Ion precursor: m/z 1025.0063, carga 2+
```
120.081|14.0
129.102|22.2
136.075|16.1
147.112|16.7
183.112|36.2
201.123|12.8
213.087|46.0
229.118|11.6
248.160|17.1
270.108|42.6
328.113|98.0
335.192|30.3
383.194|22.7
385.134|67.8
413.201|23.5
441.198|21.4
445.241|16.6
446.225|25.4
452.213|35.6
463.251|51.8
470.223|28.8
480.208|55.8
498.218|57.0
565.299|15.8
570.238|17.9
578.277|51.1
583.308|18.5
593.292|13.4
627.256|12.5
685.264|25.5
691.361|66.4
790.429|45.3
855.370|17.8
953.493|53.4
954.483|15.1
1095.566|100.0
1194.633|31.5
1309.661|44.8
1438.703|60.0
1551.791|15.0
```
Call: unassigned

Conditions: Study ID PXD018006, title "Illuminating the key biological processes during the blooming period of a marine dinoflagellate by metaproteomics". Species: Prorocentrum donghaiense. Conditions of this sample: material: cells (field phytoplankton); setting: coastal sea, dinoflagellate bloom area; extract: tryptic peptides, high-pH reversed-phase fraction. The digest was prepared with trypsin. Run on Q Exactive HF, fragmented with HCD.